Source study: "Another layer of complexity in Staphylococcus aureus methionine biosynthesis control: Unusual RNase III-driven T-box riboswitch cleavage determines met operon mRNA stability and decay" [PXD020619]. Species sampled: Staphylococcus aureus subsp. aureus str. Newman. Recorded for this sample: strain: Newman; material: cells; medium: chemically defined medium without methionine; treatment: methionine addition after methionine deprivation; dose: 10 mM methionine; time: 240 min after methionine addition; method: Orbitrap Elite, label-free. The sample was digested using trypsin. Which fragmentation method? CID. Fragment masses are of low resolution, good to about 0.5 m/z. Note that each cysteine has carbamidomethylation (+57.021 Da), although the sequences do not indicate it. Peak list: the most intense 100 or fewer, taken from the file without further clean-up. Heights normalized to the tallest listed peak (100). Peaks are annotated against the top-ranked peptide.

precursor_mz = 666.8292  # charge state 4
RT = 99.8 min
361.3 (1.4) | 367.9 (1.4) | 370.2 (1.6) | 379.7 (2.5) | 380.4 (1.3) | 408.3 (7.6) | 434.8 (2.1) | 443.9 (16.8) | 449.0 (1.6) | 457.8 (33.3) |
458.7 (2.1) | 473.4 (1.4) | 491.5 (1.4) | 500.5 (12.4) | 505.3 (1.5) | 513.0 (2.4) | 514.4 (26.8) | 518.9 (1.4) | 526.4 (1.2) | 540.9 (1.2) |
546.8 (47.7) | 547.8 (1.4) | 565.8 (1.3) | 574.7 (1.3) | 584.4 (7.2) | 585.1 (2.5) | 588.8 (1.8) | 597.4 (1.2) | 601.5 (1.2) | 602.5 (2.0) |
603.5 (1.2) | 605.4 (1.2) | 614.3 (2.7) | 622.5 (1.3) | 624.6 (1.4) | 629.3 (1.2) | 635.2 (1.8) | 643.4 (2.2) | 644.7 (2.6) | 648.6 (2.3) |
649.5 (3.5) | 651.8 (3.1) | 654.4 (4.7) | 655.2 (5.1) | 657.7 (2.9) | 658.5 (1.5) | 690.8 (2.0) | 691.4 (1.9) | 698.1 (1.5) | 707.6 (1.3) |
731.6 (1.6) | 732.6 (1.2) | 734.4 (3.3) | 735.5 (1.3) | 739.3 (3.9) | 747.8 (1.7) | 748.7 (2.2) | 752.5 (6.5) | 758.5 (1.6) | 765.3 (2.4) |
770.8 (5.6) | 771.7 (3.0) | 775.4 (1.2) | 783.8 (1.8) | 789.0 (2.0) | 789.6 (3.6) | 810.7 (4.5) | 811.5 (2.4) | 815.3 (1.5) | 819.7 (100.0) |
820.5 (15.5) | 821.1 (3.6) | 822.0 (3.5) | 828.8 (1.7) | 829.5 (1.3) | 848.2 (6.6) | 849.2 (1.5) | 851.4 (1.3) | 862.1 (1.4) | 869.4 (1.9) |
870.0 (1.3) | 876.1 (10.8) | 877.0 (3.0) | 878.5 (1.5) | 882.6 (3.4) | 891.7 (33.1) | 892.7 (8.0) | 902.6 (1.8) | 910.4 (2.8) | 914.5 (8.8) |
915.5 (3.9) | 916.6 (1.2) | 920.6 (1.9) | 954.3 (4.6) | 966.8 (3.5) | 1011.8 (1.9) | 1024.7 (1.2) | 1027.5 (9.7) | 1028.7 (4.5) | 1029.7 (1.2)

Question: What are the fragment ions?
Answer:
* 739.3 = y6
* 819.7 = y15^2
* 546.8 = y15^3
* 876.1 = y16^2 +I
* 643.4 = b5
* 914.5 = b8 +DGV
* 457.8 = b8^2
* 1027.5 = b9 +I
* 821.1 = b15^2
* 514.4 = b9^2 or y14^3
* 915.5 = b8 iso1
* 1028.7 = b9 iso1

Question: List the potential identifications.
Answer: RGYEHDGVIPCGALDTLAHEIANR
Posterior probability: 0.99

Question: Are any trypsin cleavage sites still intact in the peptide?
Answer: 1 found, after R1.

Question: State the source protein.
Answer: Allophanate hydrolase subunit 2 (NWMN_0686, A0A0H3KF20), residues 20 to 43.

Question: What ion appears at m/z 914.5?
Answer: m/z 914.5 = b8; the first 8 residues (RGYEHDGV), charge 1+.